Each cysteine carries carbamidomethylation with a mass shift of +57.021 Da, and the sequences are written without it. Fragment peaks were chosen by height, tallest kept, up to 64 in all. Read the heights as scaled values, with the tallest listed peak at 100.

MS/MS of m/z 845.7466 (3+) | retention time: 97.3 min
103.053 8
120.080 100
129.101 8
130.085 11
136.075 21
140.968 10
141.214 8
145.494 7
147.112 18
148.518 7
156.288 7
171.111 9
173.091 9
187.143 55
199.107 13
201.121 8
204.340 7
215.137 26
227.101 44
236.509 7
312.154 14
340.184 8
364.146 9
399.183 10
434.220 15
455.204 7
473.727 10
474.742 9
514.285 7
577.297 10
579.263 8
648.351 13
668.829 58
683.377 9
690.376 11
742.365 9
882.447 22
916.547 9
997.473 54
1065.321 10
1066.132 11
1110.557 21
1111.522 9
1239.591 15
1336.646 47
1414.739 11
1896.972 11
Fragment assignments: y1 +K (147.112), y4 +DTA (434.220), y6 +TL (648.351), y8 +SF (882.447), y9 +D (997.473), y10 +I (1110.557), y11 +E (1239.591), y12 +P (1336.646), y12²⁺ (668.829), y13²⁺ +F (742.365), b2 +TI (215.137), y1-H2O (129.101), y1-NH3 (130.085), y2-NH3 (201.121), a2 (187.143), int. TA (173.091), int. PE-CO (199.107), int. PE (227.101), int. PDV (312.154), int. PEI (340.184), int. FES (364.146), int. SPDV (399.183), imm(F) (120.080), imm(Y) (136.075)
Top hit: TIYFESPDVFPEIDSFTLDTAK
Reliability: 0.90
Competing matches: none found
Mods: none
Formula: C118H171N23O39
Monoisotopic mass: 2534.2105 Da
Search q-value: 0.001
Order taken from the database: T1-I2, Y3-V9, S15-F16, T17-L18, D19-A21

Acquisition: Source species: Marchantia polymorpha. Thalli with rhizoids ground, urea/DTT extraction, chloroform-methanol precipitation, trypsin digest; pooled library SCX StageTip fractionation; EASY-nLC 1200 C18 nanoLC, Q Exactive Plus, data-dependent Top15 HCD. Sample details: run type: fraction series; material: thallus with rhizoids; pooled conditions: Tak-1, Tak-2, Mpfer-1, Mpmri-1; extract: strong cation exchange fractionation; fraction: SCX fraction 6. The protease here was trypsin. The fragmentation method was HCD, and the measurements were made on Q Exactive Plus.